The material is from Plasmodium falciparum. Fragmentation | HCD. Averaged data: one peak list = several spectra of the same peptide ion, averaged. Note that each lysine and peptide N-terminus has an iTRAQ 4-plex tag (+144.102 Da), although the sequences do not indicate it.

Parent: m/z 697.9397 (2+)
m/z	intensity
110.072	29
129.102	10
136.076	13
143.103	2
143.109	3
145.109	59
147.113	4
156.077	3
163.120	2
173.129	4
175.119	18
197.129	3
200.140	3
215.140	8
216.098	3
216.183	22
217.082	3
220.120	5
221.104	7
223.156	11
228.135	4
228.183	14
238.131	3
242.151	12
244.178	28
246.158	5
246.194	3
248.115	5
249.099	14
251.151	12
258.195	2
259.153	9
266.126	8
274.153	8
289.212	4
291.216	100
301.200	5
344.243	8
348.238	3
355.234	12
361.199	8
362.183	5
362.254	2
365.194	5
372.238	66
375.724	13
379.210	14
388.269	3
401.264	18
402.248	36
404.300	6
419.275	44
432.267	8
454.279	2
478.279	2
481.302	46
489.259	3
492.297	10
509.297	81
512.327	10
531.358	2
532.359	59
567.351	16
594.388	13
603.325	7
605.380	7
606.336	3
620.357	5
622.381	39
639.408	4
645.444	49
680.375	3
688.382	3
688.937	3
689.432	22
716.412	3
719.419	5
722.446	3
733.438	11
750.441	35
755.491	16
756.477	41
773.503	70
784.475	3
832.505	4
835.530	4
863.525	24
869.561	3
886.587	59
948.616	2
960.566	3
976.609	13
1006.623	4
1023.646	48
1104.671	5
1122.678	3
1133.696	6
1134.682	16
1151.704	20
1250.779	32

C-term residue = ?
Lysine (K)

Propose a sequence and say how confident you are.
1. VQHIQLLQK | high

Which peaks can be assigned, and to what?
291.216 y_1 | 419.275 y_2 | 532.359 y_3 | 645.444 y_4 | 773.503 y_5 | 886.587 y_6 | 1023.646 y_7 | 512.327 y_7++ | 1151.704 y_8 | 244.178 b_1 | 372.238 b_2 | 509.297 b_3 | 622.381 b_4 | 750.441 b_5 | 375.724 b_5++ | 863.525 b_6 | 432.267 b_6++ | 976.609 b_7 | 1104.671 b_8 | 401.264 y_2-H2O | 402.248 y_2-NH3 | 756.477 y_5-NH3 | 869.561 y_6-NH3 | 1006.623 y_7-NH3 | 1134.682 y_8-NH3 | 216.183 a_1 | 344.243 a_2 | 481.302 a_3 | 594.388 a_4 | 722.446 a_5 | 835.530 a_6 | 948.616 a_7 | 688.937 precursor-H2O++ | 689.432 precursor-NH3++ | 223.156 int. HI-CO | 238.131 int. QH-CO | 242.151 int. IQ | 251.151 int. HI | 266.126 int. QH | 355.234 int. IQL | 379.210 int. QHI | 492.297 int. HIQL | 110.072 immonium H | 145.109 tag ion

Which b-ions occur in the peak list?
b1, b2, b3, b4, b5, b6, b7 and b8.